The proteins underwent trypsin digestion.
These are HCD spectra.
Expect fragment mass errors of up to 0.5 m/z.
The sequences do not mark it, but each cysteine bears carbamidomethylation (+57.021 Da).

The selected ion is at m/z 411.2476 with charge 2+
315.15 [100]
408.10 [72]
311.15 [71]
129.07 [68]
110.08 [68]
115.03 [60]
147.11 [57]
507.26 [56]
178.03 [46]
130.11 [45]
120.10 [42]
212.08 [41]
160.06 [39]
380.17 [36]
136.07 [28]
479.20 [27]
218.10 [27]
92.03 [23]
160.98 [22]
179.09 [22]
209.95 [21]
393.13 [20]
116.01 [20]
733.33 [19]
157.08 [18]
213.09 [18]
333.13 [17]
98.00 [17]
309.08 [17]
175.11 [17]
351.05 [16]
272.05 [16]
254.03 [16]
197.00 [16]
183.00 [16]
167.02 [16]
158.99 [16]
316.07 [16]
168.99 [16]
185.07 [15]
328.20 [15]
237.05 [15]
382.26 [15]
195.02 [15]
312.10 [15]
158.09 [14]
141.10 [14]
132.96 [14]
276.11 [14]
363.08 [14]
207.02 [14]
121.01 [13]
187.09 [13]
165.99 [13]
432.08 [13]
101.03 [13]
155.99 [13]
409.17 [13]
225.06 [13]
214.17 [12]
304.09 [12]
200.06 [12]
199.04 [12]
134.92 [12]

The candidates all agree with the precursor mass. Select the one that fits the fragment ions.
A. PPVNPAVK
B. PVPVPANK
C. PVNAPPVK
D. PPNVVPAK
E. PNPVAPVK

D
The counts of b and y ions that match are 4 for A, 4 for B, 6 for C, 8 for D and 6 for E.

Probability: 99%
Fragment annotation:
| m/z | ion |
|---|---|
| 147.11 | y1 |
| 218.10 | y2 |
| 315.15 | y3 |
| 195.02 | b2 |
| 309.08 | b3 |
| 408.10 | b4 |
| 507.26 | b5 |
| 129.07 | y1-H2O |
| 200.06 | y2-H2O |
| 167.02 | a2 |
| 409.17 | b4 M+1 |